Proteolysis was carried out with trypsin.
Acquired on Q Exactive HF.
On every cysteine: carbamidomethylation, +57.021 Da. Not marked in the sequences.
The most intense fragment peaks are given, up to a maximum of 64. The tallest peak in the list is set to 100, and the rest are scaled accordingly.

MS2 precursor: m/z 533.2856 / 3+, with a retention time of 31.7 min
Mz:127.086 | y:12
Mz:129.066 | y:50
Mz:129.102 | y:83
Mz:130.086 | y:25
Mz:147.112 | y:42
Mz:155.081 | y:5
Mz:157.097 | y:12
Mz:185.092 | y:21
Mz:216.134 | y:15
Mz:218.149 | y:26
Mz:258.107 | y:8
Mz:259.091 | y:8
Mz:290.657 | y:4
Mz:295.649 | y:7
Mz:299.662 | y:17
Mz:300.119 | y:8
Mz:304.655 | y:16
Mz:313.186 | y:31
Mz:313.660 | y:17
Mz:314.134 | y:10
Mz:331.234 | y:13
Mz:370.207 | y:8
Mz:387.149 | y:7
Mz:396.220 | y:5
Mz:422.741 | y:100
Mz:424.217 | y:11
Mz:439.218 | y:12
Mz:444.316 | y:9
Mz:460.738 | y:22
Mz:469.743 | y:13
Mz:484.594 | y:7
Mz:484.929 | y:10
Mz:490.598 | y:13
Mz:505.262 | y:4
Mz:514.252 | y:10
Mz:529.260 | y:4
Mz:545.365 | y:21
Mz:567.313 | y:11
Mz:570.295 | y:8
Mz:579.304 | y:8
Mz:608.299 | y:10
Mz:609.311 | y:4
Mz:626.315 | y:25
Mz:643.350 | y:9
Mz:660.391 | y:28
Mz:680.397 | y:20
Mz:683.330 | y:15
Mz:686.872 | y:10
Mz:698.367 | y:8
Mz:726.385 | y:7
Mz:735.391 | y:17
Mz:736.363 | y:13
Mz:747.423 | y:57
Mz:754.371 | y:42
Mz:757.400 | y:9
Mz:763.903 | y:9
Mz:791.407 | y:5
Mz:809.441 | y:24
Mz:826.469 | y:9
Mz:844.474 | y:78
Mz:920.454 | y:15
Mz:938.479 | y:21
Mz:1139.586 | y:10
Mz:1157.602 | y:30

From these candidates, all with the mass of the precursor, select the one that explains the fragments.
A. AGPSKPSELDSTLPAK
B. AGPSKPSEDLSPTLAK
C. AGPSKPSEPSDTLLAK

Candidate C: AGPSKPSEPSDTLLAK.

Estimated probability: 0.99
Labelled peaks: 422.741 y8²⁺; 129.102 y1-H2O; 844.474 y8; 747.423 y7; 129.066 b2; 147.112 y1; 754.371 b8; 313.186 int PSK; 1157.602 y11; 660.391 y6; 218.149 y2; 626.315 int PSKPSE; 130.086 y1-NH3; 185.092 int PS; 545.365 y5; 735.391 y14²⁺; 304.655 b7-NH3²⁺; 216.134 int SK; 736.363 b8-H2O; 490.598 y14³⁺; 331.234 y3; 157.097 int PS-CO; 127.086 int GP-CO; 424.217 b5-NH3; 1139.586 y11-H2O; 314.134 int PSE; 608.299 b7-NH3; 686.872 y13²⁺; 514.252 int PSDTL; 444.316 y4; 763.903 y15²⁺; 826.469 y8-H2O; 643.350 y12²⁺; 570.295 y11-H2O²⁺; 579.304 y11²⁺; 370.207 int GPSK; 300.119 int PSD; 155.081 int GP